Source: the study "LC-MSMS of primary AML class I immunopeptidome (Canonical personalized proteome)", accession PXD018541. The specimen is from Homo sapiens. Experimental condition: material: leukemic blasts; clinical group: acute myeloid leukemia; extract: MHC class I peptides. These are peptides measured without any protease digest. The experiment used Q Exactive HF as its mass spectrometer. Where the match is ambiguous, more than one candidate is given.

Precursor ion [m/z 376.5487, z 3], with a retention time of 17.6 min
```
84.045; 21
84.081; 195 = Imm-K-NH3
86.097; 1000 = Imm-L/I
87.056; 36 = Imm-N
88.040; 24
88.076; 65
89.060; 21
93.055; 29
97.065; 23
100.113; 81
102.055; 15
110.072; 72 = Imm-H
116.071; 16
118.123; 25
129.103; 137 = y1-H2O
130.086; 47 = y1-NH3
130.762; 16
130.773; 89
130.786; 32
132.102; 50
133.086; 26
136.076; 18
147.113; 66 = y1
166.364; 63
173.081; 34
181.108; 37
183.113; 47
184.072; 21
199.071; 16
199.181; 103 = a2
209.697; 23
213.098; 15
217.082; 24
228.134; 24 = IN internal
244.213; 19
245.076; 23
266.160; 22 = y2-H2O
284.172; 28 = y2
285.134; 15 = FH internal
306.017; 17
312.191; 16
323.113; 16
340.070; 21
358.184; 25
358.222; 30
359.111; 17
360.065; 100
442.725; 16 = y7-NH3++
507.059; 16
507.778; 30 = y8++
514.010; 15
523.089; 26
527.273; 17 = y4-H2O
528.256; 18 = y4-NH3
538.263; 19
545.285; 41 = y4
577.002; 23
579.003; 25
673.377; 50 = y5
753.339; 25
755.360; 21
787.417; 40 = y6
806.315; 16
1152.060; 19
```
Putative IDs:
#1 IINNKNFHK, 99%
Formula: C51H82N16O13 | Mass error: -0.4 ppm | Order not fixed by the main ion series: I2-N3, N6-F7